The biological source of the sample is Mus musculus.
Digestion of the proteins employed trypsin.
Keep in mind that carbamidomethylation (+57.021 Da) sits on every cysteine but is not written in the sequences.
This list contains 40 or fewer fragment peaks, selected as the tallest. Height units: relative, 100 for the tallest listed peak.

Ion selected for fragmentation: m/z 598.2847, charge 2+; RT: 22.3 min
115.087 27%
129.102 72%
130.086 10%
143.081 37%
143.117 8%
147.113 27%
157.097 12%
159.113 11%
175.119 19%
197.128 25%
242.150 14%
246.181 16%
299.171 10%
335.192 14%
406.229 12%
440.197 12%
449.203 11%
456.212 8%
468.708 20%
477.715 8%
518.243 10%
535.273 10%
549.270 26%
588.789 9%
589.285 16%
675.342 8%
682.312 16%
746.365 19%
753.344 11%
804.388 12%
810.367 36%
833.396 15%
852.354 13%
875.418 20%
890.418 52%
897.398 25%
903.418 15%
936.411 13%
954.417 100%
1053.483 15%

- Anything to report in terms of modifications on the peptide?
  Yes: oxidation on M8.

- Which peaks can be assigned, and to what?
  147.113 y1 +K | 335.192 y3 +ST | 406.229 y4 +A | 535.273 y5 +E | 682.312 y6 +M[Oxidation] | 753.344 y7 +A | 810.367 y8 +G | 897.398 y9 +S | 449.203 y9 2+ | 954.417 y10 +G | 477.715 y10 2+ | 1053.483 y11 +V | 143.081 b2 +AA | 242.150 b3 +V | 299.171 b4 +G | 129.102 y1-H2O | 130.086 y1-NH3 | 518.243 y5-NH3 | 746.365 y8-CH4SO | 833.396 y9-CH4SO | 440.197 y9-H2O 2+ | 890.418 y10-CH4SO | 936.411 y10-H2O | 468.708 y10-H2O 2+ | 115.087 a2 | 589.285 prec-H2O 2+ | 157.097 int. VG

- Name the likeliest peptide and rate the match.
  AAVGSGAM[Oxidation]EASTK [0.99]

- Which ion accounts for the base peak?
  m/z: 954.417 | Ion: y10 | Description: the last 10 residues (GSGAMEASTK), charge 1+

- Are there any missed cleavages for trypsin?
  No missed cleavages.

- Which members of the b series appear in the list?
  b2, b3 and b4.

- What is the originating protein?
  TLC domain-containing protein 4 (Tlcd4, Q8CGF5), residues 7 to 19.